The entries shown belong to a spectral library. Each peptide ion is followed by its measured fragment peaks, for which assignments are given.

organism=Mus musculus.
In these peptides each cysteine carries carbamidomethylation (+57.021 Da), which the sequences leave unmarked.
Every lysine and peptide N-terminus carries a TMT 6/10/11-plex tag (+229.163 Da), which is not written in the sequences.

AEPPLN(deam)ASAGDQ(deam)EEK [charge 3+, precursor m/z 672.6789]
mass=110.0718, height=16
mass=120.0813, height=10
mass=136.0762, height=8
mass=138.0554, height=7
mass=159.0769, height=13 AS internal
mass=168.0661, height=5
mass=171.1135, height=9
mass=173.0564, height=5 GD internal
mass=175.1195, height=6
mass=183.1500, height=5
mass=187.0718, height=5 N(deam)A internal
mass=199.1083, height=13 EP-CO internal
mass=204.0871, height=5
mass=213.0875, height=10
mass=227.1033, height=8 EP internal
mass=230.1709, height=76 whole tag
mass=241.0824, height=6
mass=241.1529, height=8
mass=244.0935, height=8 AGD internal
mass=245.0774, height=7 DQ(deam) internal
mass=248.1813, height=12
mass=256.0934, height=17
mass=264.1556, height=12
mass=273.2131, height=6 a1
mass=290.0881, height=9
mass=301.2080, height=20 b1
mass=303.6769, height=5
mass=310.1404, height=6
mass=312.6821, height=28
mass=326.1716, height=16 PLN(deam) internal
mass=342.1302, height=29
mass=376.2766, height=74 y1
mass=402.2559, height=14 a2
mass=423.2240, height=23 PPLN(deam) internal
mass=426.7371, height=6
mass=427.2193, height=5
mass=430.2510, height=100 b2
mass=443.1784, height=26
mass=475.3446, height=4
mass=487.3095, height=8 y2-H2O
mass=503.2677, height=8
mass=505.3193, height=64 y2
mass=527.3040, height=94 b3
mass=574.3415, height=5
mass=602.3351, height=7
mass=604.3885, height=32
mass=616.3516, height=8 y3-H2O
mass=634.3626, height=27 y3
mass=703.4576, height=15
mass=709.4464, height=12 a5
mass=737.4414, height=26 b5
mass=745.3947, height=10 y4-H2O
mass=763.4055, height=17 y4
mass=790.4896, height=36
mass=852.4692, height=44 b6
mass=857.4595, height=8
mass=878.4323, height=9 y5
mass=903.5722, height=7
mass=923.5057, height=9 b7
mass=930.4559, height=7
mass=935.4545, height=27 y6
mass=992.5293, height=7 b8-H2O
mass=1006.4906, height=7 y7
mass=1018.6014, height=7
Confidence: 99%

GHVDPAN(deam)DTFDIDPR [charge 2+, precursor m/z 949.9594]
mass=110.0718, height=5 immonium H
mass=112.0874, height=2 immonium R-NH3
mass=115.0871, height=3
mass=116.0711, height=2
mass=120.0813, height=3 immonium F
mass=133.0436, height=1
mass=136.0762, height=1
mass=138.0555, height=3
mass=140.0824, height=3
mass=144.0661, height=2
mass=155.0820, height=2
mass=157.1087, height=1 y1-H2O
mass=158.0929, height=4 y1-NH3
mass=167.0821, height=1
mass=169.0979, height=1 PA internal
mass=175.1196, height=30 y1
mass=185.0927, height=1 DP-CO internal
mass=186.0767, height=2
mass=188.1602, height=2
mass=195.1135, height=1
mass=199.1083, height=1
mass=204.0872, height=2
mass=209.1404, height=2 HV-CO internal
mass=212.1039, height=2
mass=212.1402, height=2
mass=213.0879, height=1 DP internal
mass=213.1241, height=2
mass=226.1193, height=1
mass=227.1035, height=3
mass=230.1709, height=19 whole tag
mass=237.1352, height=2 HV internal
mass=248.1813, height=3
mass=254.1616, height=5 y2-H2O
mass=255.1458, height=11 y2-NH3
mass=259.1974, height=2 a1
mass=272.1724, height=100 y2
mass=284.1248, height=2 DPA internal
mass=287.1925, height=9 b1
mass=319.6775, height=1
mass=328.6642, height=2
mass=334.1520, height=1
mass=352.1620, height=2 HVD internal
mass=370.1729, height=1 y3-NH3
mass=376.2767, height=3
mass=380.2615, height=1
mass=396.2567, height=12 a2
mass=399.1520, height=4 DPAN(deam) internal
mass=424.2517, height=20 b2
mass=482.1897, height=1
mass=495.3254, height=6 a3
mass=505.3202, height=2
mass=523.3203, height=7 b3
mass=566.3634, height=2
mass=634.3629, height=1
mass=638.3477, height=29 b4
mass=656.3226, height=3
mass=762.2962, height=2
mass=769.4090, height=1
mass=863.4285, height=2 y7
mass=921.4654, height=2 b7
mass=960.4382, height=1 y8-H2O
mass=1036.4922, height=2 b8
mass=1261.5745, height=2 y11
mass=1399.6365, height=1 b11
Confidence: 99%

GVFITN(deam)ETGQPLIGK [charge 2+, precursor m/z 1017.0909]
mass=120.0812, height=4 immonium F
mass=159.0769, height=3 TG internal
mass=173.1501, height=2
mass=176.1037, height=3
mass=176.1602, height=6
mass=183.1498, height=14 PL-CO internal
mass=186.0879, height=5 GQ internal
mass=186.1535, height=5
mass=188.1602, height=13
mass=211.1449, height=15 PL internal
mass=217.0826, height=5 TN(deam) internal
mass=229.1673, height=2
mass=230.1708, height=93 whole tag
mass=233.1655, height=5
mass=245.0775, height=5 N(deam)E internal
mass=247.1445, height=3 VF internal
mass=259.1974, height=14 a1
mass=275.1722, height=4
mass=287.1359, height=7 TGQ internal
mass=287.1925, height=59 b1
mass=324.2289, height=2 PLI internal
mass=328.1145, height=3 TN(deam)E-H2O internal
mass=346.1253, height=9 TN(deam)E internal
mass=358.2658, height=65 a2
mass=376.2765, height=25 y1
mass=385.2771, height=4
mass=386.2610, height=85 b2
mass=388.2550, height=3
mass=398.1671, height=2
mass=429.1623, height=3
mass=433.2982, height=71 y2
mass=447.1725, height=3 TN(deam)ET internal
mass=489.3396, height=5
mass=505.3348, height=33 a3
mass=533.3297, height=100 b3
mass=546.3828, height=34 y3
mass=598.3936, height=3
mass=599.3951, height=5
mass=618.4193, height=19 a4
mass=646.4143, height=43 b4
mass=659.4672, height=6 y4
mass=703.4321, height=2
mass=703.4754, height=2
mass=719.4666, height=4 a5
mass=729.4516, height=3 b5-H2O
mass=747.4620, height=17 b5
mass=756.5203, height=59 y5
mass=790.5036, height=2
mass=844.4803, height=4 b6-H2O
mass=862.4897, height=58 b6
mass=867.5541, height=4 y6-NH3
mass=941.6018, height=4 y7
mass=963.5381, height=7 a7
mass=991.5327, height=22 b7
mass=1042.6488, height=4 y8
mass=1048.5566, height=3
mass=1064.5852, height=4 a8
mass=1074.5746, height=2 b8-H2O
mass=1092.5801, height=9 b8
mass=1131.5928, height=3 b9-H2O
mass=1149.6023, height=11 b9
mass=1166.6292, height=13
mass=1249.6658, height=9 a10
mass=1277.6606, height=17 b10
Confidence: 99%